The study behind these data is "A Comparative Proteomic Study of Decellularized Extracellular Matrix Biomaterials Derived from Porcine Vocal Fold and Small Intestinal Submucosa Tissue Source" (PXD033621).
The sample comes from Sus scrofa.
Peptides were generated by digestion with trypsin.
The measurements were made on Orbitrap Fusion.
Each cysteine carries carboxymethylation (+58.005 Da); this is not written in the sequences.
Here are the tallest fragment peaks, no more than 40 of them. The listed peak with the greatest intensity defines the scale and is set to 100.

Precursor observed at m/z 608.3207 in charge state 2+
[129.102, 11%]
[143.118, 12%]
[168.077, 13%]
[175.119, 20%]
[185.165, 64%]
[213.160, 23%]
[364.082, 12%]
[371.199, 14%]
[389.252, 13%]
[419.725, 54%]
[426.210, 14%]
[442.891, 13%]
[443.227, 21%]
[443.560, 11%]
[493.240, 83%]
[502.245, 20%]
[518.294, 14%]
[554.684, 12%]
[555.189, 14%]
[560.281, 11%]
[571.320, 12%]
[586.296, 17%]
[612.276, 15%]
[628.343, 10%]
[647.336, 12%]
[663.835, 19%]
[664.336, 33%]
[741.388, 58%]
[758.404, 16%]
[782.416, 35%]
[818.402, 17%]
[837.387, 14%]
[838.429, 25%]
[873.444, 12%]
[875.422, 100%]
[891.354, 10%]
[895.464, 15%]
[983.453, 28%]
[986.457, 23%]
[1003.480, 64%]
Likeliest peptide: LVQGGNEETLR 0.99
Elemental formula: C50H86N16O19
Precursor mass error: +1.1 ppm
Share of listed intensity explained: 46%
Bonds covered: 7 of 10
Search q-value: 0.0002
Observed mass: 1214.627 Da
Stretches of unproven order: L1-V2, G5-N6, T9-L10
Annotated peaks: 175.119: y1, 185.165: a2, 213.160: b2, 389.252: y3, 493.240: y9-H2O²⁺, 502.245: y9²⁺, 518.294: y4, 647.336: y5, 818.402: y7, 875.422: y8, 986.457: y9-NH3, 1003.480: y9